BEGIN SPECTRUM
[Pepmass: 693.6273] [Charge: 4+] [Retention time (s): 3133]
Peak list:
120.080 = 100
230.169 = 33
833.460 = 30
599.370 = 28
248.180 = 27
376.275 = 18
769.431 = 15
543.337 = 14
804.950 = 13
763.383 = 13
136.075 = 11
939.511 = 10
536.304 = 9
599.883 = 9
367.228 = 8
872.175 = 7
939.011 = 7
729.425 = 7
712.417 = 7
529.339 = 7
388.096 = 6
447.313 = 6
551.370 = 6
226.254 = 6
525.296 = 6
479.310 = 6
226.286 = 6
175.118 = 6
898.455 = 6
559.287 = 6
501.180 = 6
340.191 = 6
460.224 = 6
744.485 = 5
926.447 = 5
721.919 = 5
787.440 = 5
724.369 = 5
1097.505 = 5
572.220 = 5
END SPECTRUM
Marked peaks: 120.080 (imm. F); 136.075 (imm. Y); 230.169 (whole tag); 376.275 (y1); 460.224 (b2); 551.370 (y6^2+); 559.287 (b3); 599.883 (y7-H2O^2+); 744.485 (y5); 763.383 (b5); 898.455 (a6); 926.447 (b6)
Candidate sequences: {"(+229.16)-DDVFGYPQQFEDK(+229.16)PALSK(+229.16)": 0.90}
Formula: C119[13C]12H198N25[15N]3O37 | Precursor mass error: +0.5 ppm | Species: Homo sapiens | Observed mass: 2770.480 Da | Stretches of unproven order: D1-D2, F4-G5, P7-D12, P14-S17

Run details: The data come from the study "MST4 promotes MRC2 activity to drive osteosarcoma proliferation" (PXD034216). Organism(s): Homo sapiens. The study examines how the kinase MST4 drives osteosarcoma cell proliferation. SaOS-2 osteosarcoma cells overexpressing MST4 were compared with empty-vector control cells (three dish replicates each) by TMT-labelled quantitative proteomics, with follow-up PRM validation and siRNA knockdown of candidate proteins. The sample: strain: SaOS-2; material: osteosarcoma cells; tmt mix: MST4 overexpression and empty vector control, three replicates each. Protease for the digest: trypsin. For these measurements the instrument was Orbitrap Fusion and fragmentation was done by HCD.